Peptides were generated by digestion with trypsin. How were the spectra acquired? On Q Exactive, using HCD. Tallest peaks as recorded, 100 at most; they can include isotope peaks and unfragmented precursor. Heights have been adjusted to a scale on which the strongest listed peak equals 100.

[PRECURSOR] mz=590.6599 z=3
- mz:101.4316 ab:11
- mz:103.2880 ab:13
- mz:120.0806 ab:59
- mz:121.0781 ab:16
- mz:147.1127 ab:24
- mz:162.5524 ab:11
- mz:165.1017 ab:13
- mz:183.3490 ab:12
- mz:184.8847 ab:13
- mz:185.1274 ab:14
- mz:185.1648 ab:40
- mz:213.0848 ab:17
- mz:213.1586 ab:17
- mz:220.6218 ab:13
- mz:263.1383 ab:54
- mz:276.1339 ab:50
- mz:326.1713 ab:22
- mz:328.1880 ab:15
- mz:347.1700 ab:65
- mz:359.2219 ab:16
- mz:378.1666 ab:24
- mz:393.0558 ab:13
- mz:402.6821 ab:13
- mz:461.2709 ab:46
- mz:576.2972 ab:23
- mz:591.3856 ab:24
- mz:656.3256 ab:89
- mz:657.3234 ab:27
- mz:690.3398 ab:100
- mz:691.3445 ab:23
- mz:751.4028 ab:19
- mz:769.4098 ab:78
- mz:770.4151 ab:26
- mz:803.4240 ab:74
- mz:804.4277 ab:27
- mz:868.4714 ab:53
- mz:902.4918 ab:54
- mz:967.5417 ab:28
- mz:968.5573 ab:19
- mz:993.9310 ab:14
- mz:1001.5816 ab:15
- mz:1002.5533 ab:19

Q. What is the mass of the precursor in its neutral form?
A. Neutral mass = 3 × (m/z − 1.00728) = 1768.958 Da.

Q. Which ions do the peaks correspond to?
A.
| m/z | ion |
|---|---|
| 147.1127 | y1 |
| 461.2709 | y5 |
| 576.2972 | y6 |
| 690.3398 | y7 |
| 803.4240 | y8 |
| 902.4918 | y9 |
| 656.3256 | b6 |
| 769.4098 | b7 |
| 868.4714 | b8 |
| 967.5417 | b9 |
| 751.4028 | b7-H2O |
| 185.1648 | int. IV-CO |
| 213.1586 | int. IV |
| 326.1713 | int. PLD |
| 328.1880 | int. DIV |
| 657.3234 | b6 isotope |
| 691.3445 | y7 isotope |
| 770.4151 | b7 isotope |
| 804.4277 | y8 isotope |

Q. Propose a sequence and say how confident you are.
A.
* KDSPLDIVVINDTGGVK	high, 99%

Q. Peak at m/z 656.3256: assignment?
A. The annotation at m/z 656.3256 is b6, which stands for the first 6 residues (KDSPLD), charge 1+.